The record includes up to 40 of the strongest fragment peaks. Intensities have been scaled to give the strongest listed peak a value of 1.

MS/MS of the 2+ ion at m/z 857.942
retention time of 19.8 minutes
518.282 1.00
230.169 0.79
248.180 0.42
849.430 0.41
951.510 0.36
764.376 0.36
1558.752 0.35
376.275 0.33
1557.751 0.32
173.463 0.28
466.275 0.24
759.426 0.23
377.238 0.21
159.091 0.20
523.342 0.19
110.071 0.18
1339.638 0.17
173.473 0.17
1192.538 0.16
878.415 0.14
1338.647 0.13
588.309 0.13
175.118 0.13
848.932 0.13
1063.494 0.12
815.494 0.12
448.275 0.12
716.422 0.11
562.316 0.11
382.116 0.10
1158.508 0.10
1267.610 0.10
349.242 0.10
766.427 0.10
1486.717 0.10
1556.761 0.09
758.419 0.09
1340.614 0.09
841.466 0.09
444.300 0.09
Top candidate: [TMT6plex]-FANSDNANEFK[TMT6plex]
Estimated confidence: 99%
PTMs: a TMT 6/10/11-plex tag on the N-terminus and a TMT 6/10/11-plex tag on K11
Formula: C70[13C]8H117N17[15N]2O24
Calculated mass: 1713.8728 Da
Species: Chaetomium thermophilum
Neutral mass: 1713.869 Da
Peaks accounted for: cleaved tag = 230.169 | a1 = 349.242 | y1 = 376.275 | b1 = 377.238 | b2 = 448.275 | y2 = 523.342 | b3 = 562.316 | b5 = 764.376 | y4 = 766.427 | parent-H2O^2+ = 848.932 | parent-NH3^2+ = 849.430 | b6 = 878.415 | y6 = 951.510 | b8 = 1063.494 | b9 = 1192.538 | y9 = 1267.610 | y10 = 1338.647

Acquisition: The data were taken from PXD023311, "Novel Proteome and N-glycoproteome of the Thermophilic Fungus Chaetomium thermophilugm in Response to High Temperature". Sample species: Thermochaetoides thermophila. Sample conditions: strain: CGMCC 3.17990; material: mycelium; medium: CCM medium; time: 3 days growth; temperature: 30, 50 and 55 °C mixed in one TMT set; fraction: 14. The protease here was trypsin. Acquisition details: instrument Q Exactive Plus, fragmentation HCD.